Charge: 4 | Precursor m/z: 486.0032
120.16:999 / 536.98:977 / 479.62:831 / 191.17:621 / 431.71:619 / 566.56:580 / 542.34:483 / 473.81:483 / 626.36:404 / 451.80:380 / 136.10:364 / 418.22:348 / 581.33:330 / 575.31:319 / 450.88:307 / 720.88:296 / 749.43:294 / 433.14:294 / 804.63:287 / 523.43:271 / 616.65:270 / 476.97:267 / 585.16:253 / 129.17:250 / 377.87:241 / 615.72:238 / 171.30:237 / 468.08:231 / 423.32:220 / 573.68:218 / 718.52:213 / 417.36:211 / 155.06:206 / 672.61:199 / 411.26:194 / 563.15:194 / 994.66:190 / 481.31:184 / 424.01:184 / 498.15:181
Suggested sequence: AFPQGPLVHYIHYGWR - 0.99
Elemental formula: C95H129N25O20; Theoretical neutral mass: 1939.9846 Da; Error: -0.5 ppm; Share of listed intensity explained: 41%; Cleavages seen: 10 of 15; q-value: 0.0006; Precursor neutral mass: 1939.984 Da
Annotated peaks:
120.16:999 <F immonium> / 536.98:977 <?> / 479.62:831 <?> / 191.17:621 <a2+> / 431.71:619 <?> / 566.56:580 <y8++> / 542.34:483 <?> / 473.81:483 <?> / 626.36:404 <?> / 451.80:380 <?> / 136.10:364 <Y immonium> / 418.22:348 <y3+> / 581.33:330 <y4+> / 575.31:319 <y14+++> / 450.88:307 <?> / 720.88:296 <y11++> / 749.43:294 <y12++> / 433.14:294 <?> / 804.63:287 <?> / 523.43:271 <?> / 616.65:270 <?> / 476.97:267 <?> / 585.16:253 <?> / 129.17:250 <?> / 377.87:241 <y8+++> / 615.72:238 <y9++> / 171.30:237 <?> / 468.08:231 <?> / 423.32:220 <?> / 573.68:218 <?> / 718.52:213 <y5+> / 417.36:211 <?> / 155.06:206 <?> / 672.61:199 <y10++> / 411.26:194 <y9+++> / 563.15:194 <y4-H2O+> / 994.66:190 <y7+> / 481.31:184 <?> / 424.01:184 <?> / 498.15:181 <?>

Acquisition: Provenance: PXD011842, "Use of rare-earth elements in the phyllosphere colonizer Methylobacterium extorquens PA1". Species sampled: Methylorubrum extorquens PA1. The enzyme used for digestion was trypsin. Precursors were fragmented using HCD; instrument: Orbitrap Fusion. Fragment m/z values are accurate only to about 0.5.